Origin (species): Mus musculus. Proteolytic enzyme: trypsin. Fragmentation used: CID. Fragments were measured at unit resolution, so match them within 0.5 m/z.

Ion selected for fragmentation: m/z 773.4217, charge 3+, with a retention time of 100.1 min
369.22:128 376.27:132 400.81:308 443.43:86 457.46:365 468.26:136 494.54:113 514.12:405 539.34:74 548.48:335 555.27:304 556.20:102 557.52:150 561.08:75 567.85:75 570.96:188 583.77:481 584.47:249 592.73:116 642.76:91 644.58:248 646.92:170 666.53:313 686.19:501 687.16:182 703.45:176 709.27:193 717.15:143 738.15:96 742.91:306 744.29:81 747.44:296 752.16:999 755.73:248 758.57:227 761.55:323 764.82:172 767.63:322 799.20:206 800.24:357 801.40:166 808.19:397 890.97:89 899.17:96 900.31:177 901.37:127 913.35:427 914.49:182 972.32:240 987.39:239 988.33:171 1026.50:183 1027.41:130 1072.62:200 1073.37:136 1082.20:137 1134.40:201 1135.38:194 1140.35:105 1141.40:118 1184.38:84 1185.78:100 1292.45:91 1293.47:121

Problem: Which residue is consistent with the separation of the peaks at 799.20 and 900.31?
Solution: The step is 101.11; threonine (T) has residue mass 101.05 and matches it.

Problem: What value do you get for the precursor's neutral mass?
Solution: First m/z − 1.00728, then × 3: 2317.243 Da.

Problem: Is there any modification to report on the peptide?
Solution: Yes, the peptide is modified: a TMT 6/10/11-plex tag on the N-terminus and carbamidomethylation on H18.

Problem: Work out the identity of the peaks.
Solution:
514.12	b3
555.27	y4
556.20	y4 isotope
567.85	y9 2+
583.77	b10-H2O 2+
592.73	b10 2+
646.92	y11 2+
666.53	b11 2+
686.19	y5
687.16	y5 isotope
703.45	y12 2+
767.63	p-H2O 3+
799.20	y6
800.24	b6
801.40	b6 isotope
900.31	y7
901.37	y7 isotope
913.35	b7
914.49	b7 isotope
987.39	y8
1026.50	b8
1027.41	b8 isotope
1072.62	b18 2+
1134.40	y9
1292.45	y11

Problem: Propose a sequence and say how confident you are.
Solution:
  [+229.1629]-LGNTQGIISAFSTIMSVH[+57.0215]R (prob. 0.90)

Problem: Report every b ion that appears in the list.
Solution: b3, b6, b7, b8, b10, b11 and b18.